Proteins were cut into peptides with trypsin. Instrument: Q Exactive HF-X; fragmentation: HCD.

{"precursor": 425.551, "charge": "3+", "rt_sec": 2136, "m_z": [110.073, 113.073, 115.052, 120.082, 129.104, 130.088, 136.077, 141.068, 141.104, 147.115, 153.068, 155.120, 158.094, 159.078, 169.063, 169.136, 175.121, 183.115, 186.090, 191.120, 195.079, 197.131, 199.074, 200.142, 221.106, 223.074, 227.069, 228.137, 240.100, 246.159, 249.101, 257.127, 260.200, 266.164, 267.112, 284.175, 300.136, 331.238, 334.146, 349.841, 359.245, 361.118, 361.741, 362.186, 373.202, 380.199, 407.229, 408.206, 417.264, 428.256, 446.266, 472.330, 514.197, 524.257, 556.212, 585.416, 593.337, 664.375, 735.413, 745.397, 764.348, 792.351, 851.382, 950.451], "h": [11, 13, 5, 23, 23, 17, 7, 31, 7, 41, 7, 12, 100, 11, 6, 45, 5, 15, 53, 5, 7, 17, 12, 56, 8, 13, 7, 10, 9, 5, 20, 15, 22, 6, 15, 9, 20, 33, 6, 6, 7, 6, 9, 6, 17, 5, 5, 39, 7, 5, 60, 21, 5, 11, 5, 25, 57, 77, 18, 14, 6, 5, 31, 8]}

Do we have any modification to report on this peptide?
Modifications to report: none.

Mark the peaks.
immonium H = 110.073, y1-18 = 129.104, y1-17 = 130.088, immonium Y = 136.077, y1 = 147.115, a2 = 200.142, b2 = 228.137, y2-18 = 266.164, y2 = 284.175, y9^3 = 349.841, b4-17 = 407.229, y9^2 = 524.257, y6 = 764.348, y7 = 851.382, y8 = 950.451

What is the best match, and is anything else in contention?
NLPVSGEYMHK
Confidence in the match: firm
Looks chimeric with: EHILLAR [z=2] - y1 = 175.121, y2 = 246.159, b2 = 267.112, y3 = 359.245, b3 = 380.199, y4 = 472.330, y5 = 585.416